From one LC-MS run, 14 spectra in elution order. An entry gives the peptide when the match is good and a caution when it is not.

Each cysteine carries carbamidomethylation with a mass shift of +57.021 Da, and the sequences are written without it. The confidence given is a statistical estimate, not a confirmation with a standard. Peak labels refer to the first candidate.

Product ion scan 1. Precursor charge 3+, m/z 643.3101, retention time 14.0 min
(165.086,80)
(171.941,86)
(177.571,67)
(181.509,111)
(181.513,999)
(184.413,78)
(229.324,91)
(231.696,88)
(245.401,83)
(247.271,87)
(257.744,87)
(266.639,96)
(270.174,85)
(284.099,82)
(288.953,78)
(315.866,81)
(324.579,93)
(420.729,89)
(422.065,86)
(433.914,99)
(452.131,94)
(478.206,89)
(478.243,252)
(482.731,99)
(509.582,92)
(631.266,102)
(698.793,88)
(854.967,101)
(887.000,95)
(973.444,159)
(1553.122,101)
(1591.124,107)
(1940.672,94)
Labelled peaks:
m/z 973.444: y10
m/z 420.729: b7++
m/z 478.243: b8++ +D
Leading candidate: RMRPVAEDEQQQGGGGGR 60%

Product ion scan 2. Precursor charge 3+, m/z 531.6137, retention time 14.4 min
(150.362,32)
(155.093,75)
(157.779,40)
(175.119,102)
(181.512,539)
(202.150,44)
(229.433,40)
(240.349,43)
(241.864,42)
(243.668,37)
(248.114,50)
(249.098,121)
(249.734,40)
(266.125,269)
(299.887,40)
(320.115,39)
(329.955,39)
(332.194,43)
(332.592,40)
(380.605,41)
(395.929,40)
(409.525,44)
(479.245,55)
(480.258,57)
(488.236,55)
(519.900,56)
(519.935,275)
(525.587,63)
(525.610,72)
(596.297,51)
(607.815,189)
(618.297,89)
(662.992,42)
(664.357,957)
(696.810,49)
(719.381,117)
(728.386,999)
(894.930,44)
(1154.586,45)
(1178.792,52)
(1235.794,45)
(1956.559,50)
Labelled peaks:
m/z 175.119: y1 +R
m/z 607.815: y10++
m/z 664.357: y11++ +L
m/z 728.386: y12++ +Q
m/z 266.125: b2 +HQ
m/z 596.297: b10++
m/z 719.381: y12-H2O++
m/z 248.114: b2-H2O
m/z 249.098: b2-NH3
m/z 488.236: b8-NH3++
m/z 525.610: prec-H2O+++
Leading candidate: HQLAEREQQAQVR 90%
Share of listed intensity explained: 58%
Bond coverage: 5 of 12
Species: Chlamydomonas reinhardtii

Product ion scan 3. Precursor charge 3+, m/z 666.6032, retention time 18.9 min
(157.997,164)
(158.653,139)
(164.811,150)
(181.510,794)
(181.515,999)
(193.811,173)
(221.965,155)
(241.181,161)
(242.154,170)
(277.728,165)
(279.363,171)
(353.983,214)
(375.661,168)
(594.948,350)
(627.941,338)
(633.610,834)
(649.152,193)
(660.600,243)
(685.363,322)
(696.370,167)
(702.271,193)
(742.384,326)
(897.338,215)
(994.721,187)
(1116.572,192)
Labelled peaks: none
Leading candidate: no peptide assigned

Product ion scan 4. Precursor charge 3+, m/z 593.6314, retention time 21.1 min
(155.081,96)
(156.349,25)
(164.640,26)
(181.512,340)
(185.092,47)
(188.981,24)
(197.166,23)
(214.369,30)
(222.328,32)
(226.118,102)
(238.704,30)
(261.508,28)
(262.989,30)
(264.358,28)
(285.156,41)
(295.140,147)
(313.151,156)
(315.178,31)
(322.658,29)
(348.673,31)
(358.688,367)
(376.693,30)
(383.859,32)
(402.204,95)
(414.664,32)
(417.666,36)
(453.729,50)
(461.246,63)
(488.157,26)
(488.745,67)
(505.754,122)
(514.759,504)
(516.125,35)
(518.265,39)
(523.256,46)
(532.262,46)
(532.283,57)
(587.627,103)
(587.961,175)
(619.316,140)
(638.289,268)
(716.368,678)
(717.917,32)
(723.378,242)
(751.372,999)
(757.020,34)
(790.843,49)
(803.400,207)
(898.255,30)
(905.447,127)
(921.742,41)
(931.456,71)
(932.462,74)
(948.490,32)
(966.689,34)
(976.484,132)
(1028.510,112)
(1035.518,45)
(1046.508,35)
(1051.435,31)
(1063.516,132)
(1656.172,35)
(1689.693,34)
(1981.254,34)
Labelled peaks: none
Leading candidate: unidentified

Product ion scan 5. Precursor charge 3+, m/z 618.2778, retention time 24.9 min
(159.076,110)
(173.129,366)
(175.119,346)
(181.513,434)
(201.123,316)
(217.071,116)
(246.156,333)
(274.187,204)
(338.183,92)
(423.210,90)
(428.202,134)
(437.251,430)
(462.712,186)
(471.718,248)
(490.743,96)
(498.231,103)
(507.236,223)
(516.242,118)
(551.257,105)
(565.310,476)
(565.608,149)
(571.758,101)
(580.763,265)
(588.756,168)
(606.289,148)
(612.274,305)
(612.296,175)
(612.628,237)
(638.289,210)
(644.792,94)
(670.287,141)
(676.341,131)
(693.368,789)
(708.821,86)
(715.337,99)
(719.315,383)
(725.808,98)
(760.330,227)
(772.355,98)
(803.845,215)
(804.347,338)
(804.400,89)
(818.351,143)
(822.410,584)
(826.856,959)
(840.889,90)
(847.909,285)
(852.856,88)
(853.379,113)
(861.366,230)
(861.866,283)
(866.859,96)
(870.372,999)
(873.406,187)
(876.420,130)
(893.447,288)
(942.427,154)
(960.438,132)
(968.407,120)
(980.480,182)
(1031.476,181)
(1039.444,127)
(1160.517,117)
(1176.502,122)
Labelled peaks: none
Leading candidate: no peptide assigned
Some peaks fit a peptide that may have been co-isolated: TGPSRDTGTSAEQQYVR/3 at m/z 618.30, with b2 159.076, y1 175.119, y2 274.187, y3 437.251, y4 565.310, y5 693.368, b7 715.337, b8 772.355, y6 822.410, b9 873.406, y7 893.447, b10 960.438, y8 980.480, b11 1031.476, b12 1160.517

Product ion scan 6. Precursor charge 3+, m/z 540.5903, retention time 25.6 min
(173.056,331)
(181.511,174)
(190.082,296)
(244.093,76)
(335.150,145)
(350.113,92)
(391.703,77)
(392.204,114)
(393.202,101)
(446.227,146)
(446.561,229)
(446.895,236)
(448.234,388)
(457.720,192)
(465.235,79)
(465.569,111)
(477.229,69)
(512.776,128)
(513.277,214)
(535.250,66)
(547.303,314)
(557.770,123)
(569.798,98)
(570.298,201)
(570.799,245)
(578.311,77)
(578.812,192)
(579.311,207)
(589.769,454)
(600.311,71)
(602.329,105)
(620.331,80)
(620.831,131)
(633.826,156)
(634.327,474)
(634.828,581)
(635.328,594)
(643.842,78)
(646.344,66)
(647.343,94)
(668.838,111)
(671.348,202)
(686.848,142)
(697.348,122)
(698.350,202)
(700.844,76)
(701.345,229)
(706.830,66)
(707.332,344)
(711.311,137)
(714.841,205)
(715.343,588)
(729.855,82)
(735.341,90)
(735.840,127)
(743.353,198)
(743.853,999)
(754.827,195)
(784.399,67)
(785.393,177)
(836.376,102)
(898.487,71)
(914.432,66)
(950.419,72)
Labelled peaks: none
Leading candidate: unassigned

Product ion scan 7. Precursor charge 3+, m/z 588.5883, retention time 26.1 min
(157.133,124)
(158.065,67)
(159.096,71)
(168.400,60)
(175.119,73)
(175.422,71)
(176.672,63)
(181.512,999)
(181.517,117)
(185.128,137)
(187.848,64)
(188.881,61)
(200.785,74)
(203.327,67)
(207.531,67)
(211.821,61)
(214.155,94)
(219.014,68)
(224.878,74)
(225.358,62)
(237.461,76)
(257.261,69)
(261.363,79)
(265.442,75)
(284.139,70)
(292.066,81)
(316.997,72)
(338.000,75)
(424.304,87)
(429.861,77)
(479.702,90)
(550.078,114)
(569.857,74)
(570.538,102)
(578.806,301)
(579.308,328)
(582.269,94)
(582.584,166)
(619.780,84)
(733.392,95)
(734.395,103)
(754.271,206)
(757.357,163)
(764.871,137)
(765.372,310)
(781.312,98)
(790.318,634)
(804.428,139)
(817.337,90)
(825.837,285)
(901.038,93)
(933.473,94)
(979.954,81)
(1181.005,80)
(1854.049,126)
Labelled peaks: none
Leading candidate: unknown

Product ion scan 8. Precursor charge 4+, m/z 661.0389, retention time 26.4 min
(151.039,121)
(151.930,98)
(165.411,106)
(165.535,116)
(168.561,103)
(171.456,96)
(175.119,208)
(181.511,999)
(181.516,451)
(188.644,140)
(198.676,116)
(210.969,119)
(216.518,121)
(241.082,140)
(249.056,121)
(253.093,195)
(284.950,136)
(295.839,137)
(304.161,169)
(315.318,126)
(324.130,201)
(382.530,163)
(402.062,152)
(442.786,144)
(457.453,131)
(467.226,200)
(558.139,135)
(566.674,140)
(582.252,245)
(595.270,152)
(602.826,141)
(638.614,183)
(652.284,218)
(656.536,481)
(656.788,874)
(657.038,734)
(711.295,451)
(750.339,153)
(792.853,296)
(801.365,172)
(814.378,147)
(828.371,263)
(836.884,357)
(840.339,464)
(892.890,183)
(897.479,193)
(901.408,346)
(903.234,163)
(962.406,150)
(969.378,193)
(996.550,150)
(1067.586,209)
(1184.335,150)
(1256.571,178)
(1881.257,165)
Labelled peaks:
m/z 175.119: y1 +R
m/z 304.161: y2 +E
m/z 467.226: y3 +Y
m/z 582.252: y4 +D
m/z 711.295: y5 +E
m/z 840.339: y6 +E
m/z 969.378: y7 +E
m/z 801.365: b13++
m/z 836.884: b14++ +A
m/z 901.408: b15++ +E
m/z 792.853: b13-NH3++
m/z 828.371: b14-NH3++
m/z 892.890: b15-NH3++
m/z 656.536: prec-H2O++++
m/z 656.788: prec-NH3++++
m/z 657.038: prec-NH3++++ isotope
Leading candidate: QQTFHRDRDQMSAAEEEDYER 90%
Share of listed intensity explained: 45%
Bond coverage: 8 of 20

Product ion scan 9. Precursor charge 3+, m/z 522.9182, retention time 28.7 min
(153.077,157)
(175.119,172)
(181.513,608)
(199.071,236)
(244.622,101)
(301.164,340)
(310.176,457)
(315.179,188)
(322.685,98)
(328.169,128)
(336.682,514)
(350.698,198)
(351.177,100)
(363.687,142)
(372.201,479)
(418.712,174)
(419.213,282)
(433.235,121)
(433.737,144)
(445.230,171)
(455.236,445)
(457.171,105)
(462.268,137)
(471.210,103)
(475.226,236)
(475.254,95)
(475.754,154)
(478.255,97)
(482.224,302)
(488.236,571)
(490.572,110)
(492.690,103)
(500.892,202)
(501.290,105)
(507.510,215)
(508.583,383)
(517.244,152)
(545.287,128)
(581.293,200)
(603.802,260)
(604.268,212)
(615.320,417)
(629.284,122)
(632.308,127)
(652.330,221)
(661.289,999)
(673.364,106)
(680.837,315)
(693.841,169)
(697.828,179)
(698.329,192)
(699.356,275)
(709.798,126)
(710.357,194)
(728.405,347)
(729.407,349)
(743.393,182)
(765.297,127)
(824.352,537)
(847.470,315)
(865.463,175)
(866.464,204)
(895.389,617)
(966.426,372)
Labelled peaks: none
Leading candidate: no peptide assigned
Some peaks fit a peptide that may have been co-isolated: RSPNPFHLASQGPR/3 at m/z 521.94, with y1 175.119, b4 455.236, y6 615.320, b6 699.356, y7 728.405, y8 865.463

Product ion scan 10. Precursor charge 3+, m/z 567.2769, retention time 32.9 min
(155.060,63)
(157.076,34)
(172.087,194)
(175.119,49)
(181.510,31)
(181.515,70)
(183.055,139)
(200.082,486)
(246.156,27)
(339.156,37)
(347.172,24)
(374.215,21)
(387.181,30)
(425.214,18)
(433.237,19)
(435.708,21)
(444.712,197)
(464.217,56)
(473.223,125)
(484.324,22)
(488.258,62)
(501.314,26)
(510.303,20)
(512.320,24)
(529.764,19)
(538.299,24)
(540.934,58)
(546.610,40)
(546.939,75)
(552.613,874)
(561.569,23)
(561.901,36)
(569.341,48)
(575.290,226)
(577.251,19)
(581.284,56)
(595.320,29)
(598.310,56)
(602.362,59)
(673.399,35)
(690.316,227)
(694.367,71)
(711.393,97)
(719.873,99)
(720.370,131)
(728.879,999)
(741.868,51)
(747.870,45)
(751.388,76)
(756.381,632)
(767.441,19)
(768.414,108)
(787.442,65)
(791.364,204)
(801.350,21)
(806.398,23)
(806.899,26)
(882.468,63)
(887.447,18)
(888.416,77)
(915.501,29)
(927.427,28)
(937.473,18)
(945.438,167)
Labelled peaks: none
Leading candidate: none found

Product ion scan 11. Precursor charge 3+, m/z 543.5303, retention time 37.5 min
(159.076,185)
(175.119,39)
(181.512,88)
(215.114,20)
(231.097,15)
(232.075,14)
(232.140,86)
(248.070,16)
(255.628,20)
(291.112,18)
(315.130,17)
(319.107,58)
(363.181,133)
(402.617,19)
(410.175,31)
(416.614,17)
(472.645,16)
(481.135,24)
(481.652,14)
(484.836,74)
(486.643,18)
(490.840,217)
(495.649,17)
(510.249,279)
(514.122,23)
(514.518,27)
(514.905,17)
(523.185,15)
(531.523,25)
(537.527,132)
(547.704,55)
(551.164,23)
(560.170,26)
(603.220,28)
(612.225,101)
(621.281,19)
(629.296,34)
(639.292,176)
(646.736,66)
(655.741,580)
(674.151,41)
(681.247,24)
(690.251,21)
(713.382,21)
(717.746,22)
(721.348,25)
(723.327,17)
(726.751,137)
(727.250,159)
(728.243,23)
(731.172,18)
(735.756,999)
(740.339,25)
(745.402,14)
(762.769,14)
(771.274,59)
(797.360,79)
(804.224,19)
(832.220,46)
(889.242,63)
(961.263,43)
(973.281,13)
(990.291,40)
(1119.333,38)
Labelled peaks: none
Leading candidate: none found

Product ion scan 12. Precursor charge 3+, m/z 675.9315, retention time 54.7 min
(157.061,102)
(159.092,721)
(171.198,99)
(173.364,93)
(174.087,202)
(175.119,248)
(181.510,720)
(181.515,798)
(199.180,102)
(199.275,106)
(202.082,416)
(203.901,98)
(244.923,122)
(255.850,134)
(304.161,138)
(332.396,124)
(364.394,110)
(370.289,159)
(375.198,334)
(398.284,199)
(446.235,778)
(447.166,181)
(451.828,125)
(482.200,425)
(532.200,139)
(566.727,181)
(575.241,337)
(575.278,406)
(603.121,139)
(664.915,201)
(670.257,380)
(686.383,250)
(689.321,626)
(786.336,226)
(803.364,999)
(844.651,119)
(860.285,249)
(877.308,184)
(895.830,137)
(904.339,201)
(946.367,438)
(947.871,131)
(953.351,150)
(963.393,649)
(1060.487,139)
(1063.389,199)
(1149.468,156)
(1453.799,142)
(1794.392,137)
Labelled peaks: none
Leading candidate: no reliable match

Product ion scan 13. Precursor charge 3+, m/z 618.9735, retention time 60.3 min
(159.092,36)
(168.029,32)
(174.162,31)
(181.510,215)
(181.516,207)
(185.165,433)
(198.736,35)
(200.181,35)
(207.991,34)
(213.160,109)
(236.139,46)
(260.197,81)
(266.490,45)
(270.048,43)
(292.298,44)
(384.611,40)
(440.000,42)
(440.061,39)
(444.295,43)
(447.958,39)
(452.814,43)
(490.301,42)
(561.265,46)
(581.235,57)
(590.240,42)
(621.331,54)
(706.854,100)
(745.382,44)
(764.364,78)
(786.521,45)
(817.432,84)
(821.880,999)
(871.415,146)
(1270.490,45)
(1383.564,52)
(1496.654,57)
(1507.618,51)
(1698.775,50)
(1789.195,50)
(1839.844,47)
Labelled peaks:
m/z 260.197: y2 +LK
m/z 706.854: y11++
m/z 764.364: y12++ +D
m/z 821.880: y13++ +D
m/z 871.415: y14++ +V
m/z 213.160: b2 +LV
m/z 185.165: a2
m/z 159.092: Imm-W
Leading candidate: LVDDGDRTWYCTLLK 90%
Share of listed intensity explained: 53%
Bond coverage: 5 of 14
Species: Chlamydomonas reinhardtii

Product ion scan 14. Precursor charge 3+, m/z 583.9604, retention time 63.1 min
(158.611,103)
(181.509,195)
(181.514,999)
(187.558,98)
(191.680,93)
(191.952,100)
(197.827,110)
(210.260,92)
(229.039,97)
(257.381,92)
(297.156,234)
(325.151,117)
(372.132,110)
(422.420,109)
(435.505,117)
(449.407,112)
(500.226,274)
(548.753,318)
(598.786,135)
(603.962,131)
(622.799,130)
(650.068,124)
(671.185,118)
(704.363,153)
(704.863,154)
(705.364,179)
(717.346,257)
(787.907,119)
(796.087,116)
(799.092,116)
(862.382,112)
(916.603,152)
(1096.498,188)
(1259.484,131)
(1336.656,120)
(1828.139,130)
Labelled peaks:
m/z 862.382: y6
m/z 500.226: y7++ +H
m/z 1096.498: y8 +P
m/z 548.753: y8++
m/z 704.363: y11++ +LVV
m/z 325.151: b4-H2O
m/z 704.863: y11++ isotope
m/z 705.364: y11++ 2nd isotope
Leading candidate: EGGVLVVPHWEWEGR 90%
Share of listed intensity explained: 25%
Bond coverage: 4 of 14
Species: Chlamydomonas reinhardtii

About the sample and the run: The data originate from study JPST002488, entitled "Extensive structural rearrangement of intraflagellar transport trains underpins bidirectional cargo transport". Species: Chlamydomonas reinhardtii. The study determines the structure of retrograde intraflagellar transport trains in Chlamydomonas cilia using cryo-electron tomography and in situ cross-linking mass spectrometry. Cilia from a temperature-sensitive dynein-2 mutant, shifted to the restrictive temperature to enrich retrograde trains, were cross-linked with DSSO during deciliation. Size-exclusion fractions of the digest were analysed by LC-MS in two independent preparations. Recorded for this sample: strain: CC-4422 (dhc1b-3, mt+); genotype: dhc1b-3 temperature-sensitive dynein-2 heavy chain mutant; material: cilia; treatment: 34 °C for 10 hours, in situ DSSO cross-linking; medium: Tris-acetate-phosphate (TAP); extract: DSSO cross-linked peptides, size exclusion chromatography fraction; fraction: SEC B12. For digestion, trypsin was used. Note that the instrument was Orbitrap Eclipse.